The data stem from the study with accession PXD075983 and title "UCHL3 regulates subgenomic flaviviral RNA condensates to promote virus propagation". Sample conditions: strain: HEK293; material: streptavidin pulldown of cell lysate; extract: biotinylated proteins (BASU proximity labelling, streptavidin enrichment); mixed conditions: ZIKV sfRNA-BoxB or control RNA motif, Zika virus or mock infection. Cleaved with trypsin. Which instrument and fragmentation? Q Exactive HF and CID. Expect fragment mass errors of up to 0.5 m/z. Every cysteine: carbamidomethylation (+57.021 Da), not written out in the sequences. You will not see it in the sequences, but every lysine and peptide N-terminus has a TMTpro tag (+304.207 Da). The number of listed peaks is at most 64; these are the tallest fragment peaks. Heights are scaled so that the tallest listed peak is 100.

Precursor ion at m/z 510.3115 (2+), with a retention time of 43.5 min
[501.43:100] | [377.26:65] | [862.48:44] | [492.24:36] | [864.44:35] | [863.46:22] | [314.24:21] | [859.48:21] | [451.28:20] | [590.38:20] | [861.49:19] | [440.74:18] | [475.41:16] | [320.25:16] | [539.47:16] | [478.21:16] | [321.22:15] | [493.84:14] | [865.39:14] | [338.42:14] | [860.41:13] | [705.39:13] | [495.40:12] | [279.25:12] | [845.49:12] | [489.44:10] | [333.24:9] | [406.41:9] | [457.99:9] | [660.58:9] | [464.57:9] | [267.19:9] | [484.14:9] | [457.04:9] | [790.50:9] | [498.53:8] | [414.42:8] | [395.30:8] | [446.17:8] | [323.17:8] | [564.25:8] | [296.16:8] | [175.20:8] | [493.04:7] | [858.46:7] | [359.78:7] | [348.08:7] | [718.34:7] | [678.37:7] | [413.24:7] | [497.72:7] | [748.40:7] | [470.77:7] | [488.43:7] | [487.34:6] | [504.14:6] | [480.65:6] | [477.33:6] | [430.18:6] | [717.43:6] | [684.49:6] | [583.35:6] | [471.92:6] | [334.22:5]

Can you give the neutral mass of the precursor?
It is 1018.608 Da, since (m/z − 1.00728) × 2 gives that value.

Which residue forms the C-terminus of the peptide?
That is arginine (R).

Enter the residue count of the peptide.
7 residues.

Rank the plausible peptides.
- TLAPSAR, 95%

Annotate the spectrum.
175.20: y1
333.24: y3
406.41: b1
413.24: y4-NH3
430.18: y4
590.38: b3
845.49: b6